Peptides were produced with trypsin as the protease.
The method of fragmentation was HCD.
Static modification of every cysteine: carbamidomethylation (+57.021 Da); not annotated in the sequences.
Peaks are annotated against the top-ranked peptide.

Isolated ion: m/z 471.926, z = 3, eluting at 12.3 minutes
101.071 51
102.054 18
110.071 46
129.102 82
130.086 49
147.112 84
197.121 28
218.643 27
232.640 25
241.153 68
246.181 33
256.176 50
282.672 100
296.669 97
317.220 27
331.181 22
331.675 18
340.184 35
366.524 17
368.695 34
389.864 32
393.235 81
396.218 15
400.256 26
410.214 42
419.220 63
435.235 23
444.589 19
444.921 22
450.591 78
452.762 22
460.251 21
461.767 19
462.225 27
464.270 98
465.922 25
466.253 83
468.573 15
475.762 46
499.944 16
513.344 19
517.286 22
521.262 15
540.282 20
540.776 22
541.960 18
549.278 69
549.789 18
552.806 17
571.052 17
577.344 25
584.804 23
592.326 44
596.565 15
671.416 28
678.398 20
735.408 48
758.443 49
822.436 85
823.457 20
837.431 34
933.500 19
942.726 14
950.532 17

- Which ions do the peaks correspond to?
  y1 at 147.11; y2 at 246.18; y3 at 317.22; y5 at 577.34; y7 at 735.41; y8 at 822.44; b2 at 256.18; b3 at 393.24; b3(2+) at 197.12; b4 at 464.27; b4(2+) at 232.64; b5 at 592.33; b5(2+) at 296.67; b6(2+) at 340.18; b7(2+) at 368.70; b8 at 837.43; b8(2+) at 419.22; b9(2+) at 475.76; b10(2+) at 549.28; b11(2+) at 584.80; y1-18 at 129.10; y1-17 at 130.09; y4-64 at 400.26; y8-64 at 758.44; b6-18(2+) at 331.18; b6-17(2+) at 331.68; b8-18(2+) at 410.21; b9-17 at 933.50; prec-64(3+) at 450.59; prec-18(3+) at 465.92; prec-17(3+) at 466.25; imm. Q at 101.07; imm. H at 110.07

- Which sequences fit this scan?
  1. VRHAQSGTIM(+15.99)AVK, probability 99%

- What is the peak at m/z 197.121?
  The signal at m/z 197.121 corresponds to b3(2+), namely the first 3 residues (VRH), charge 2+.

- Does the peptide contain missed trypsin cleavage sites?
  1 found, after R2.

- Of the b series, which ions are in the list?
  b2, b3, b4, b5, b6, b7, b8, b9, b10 and b11.